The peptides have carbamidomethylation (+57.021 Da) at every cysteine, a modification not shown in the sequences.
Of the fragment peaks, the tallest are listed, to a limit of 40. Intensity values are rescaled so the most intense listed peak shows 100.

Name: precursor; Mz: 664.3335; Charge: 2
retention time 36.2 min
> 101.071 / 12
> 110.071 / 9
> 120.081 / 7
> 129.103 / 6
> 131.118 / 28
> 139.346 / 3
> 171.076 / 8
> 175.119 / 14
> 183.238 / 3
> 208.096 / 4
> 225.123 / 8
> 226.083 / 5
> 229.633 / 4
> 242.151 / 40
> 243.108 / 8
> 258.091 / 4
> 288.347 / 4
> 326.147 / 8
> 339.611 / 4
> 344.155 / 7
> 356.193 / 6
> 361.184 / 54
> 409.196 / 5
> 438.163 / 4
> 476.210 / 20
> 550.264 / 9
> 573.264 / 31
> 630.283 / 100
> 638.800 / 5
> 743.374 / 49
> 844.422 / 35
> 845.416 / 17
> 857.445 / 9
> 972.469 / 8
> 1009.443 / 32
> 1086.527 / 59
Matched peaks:
ion	m/z
y1	175.119
y3	361.184
y4	476.210
y5	573.264
y6	630.283
y7	743.374
y8	844.422
y9	972.469
y10	1086.527
b2	242.151
b3	356.193
y3-NH3	344.155
b2-NH3	225.123
int. QN	243.108
imm. Q	101.071
Ranked matches:
1. LQNQTIGPN[Deamidated]GER (prob. 99%)
Mods: deamidation on N9
Formula: C54H90N18O21
Monoisotopic mass: 1326.6528 Da
Share of listed intensity explained: 72%
Backbone bonds with an ion: 9 of 11
Precursor neutral mass: 1326.652 Da
Order not fixed by the main ion series: L1-Q2, G10-E11

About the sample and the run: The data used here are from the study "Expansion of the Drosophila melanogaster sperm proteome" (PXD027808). Species sampled: Drosophila melanogaster. Proteomic analysis of sperm isolated from seminal vesicles of Drosophila melanogaster males to expand the sperm proteome. Sperm came from 7-day-old virgin and mated males, about 300 males pooled per replicate, with two biological replicates per condition planned. Conditions of this sample: strain: w1118; material: sperm from seminal vesicles; time: 7 days old; medium: cornmeal medium. The proteins had been digested by trypsin. These spectra were measured on Q Exactive.